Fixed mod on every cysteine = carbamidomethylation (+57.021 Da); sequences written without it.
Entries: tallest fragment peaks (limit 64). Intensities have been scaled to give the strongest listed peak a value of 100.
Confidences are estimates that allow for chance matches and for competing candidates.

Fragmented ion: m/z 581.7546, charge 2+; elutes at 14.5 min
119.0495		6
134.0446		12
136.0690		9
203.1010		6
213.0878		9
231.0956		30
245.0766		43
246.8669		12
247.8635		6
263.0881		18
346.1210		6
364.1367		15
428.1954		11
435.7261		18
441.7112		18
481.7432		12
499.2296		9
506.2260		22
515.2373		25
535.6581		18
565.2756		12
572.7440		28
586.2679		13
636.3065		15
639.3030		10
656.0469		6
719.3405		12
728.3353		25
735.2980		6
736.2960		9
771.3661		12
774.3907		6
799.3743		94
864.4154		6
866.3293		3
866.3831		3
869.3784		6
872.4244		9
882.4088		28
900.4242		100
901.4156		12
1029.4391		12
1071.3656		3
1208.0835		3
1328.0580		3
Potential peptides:
* YPTHSAAATED (almost certain, 99%)
PTMs: none; Chemical formula: C49H71N13O20; Calculated mass: 1161.4938 Da; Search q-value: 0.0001; From protein: glycine--tRNA ligase (CEY00_Acc26858, A0A2R6PV14); Protein positions: 620-630; Organism: Actinidia chinensis; Measured neutral mass: 1161.495 Da; Residues the ladder does not order: Y1-H4
Ion assignments:
m/z 134.04: y1
m/z 263.09: y2
m/z 364.14: y3
m/z 499.23: b4
m/z 586.27: b5
m/z 728.34: b7
m/z 799.37: b8
m/z 900.42: b9
m/z 515.24: b10++
m/z 245.08: y2-H2O
m/z 346.12: y3-H2O
m/z 882.41: b9-H2O
m/z 441.71: b9-H2O++
m/z 506.23: b10-H2O++
m/z 872.42: a9
m/z 572.74: p-H2O++
m/z 565.28: PTHSAA internal

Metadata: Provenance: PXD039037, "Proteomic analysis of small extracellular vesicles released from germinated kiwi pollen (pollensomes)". Biological source: Actinidia chinensis. Sample details: material: extracellular vesicles from pollen; treatment: germinated pollen; medium: germination medium (10% sucrose, boric acid, calcium nitrate). Proteolysis: trypsin. Spectra from TripleTOF 6600.